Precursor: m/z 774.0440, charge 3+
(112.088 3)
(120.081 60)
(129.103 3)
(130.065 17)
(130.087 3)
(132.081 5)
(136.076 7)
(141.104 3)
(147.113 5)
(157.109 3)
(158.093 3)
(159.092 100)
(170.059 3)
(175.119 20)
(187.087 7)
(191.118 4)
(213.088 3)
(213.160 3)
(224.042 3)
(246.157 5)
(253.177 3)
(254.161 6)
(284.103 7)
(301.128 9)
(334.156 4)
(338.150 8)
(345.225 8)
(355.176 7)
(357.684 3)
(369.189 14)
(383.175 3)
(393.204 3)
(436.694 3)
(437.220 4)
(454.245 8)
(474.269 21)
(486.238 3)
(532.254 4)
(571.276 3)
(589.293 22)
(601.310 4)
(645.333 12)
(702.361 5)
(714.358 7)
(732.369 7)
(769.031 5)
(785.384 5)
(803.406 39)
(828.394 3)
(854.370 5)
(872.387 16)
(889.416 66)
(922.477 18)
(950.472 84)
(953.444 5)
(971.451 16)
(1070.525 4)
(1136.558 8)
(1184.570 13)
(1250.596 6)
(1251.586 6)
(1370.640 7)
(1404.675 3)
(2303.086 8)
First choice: RPDYISAFWNVVN[-17.0265]WDEVAR
Probability: 0.55
Also possible: something unlisted [0.45]
Neutral mass: 2319.110 Da
Assigned peaks:
175.119: y1
246.157: y2
345.225: y3
474.269: y4
589.293: y5
872.387: y7
436.694: y7²⁺
971.451: y8
486.238: y8²⁺
1070.525: y9
1184.570: y10
1370.640: y11
254.161: b2
369.189: b3
532.254: b4
645.333: b5
732.369: b6
803.406: b7
950.472: b8
1136.558: b9
1250.596: b10
157.109: y1-H2O
158.093: y1-NH3
571.276: y5-H2O
854.370: y7-H2O
953.444: y8-H2O
714.358: b6-H2O
357.684: b6-H2O²⁺
785.384: b7-H2O
393.204: b7-H2O²⁺
922.477: a8
213.088: internal PD
284.103: internal N[-17.0265]W
301.128: internal WN
334.156: internal FW
383.175: internal VN[-17.0265]W
112.088: imm. R-NH3
120.081: imm. F
136.076: imm. Y
159.092: imm. W

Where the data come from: Sample: Bacillus subtilis subsp. subtilis str. 168. Conditions of this sample: strain: 168. For digestion, trypsin was used. Source instrument: Q Exactive.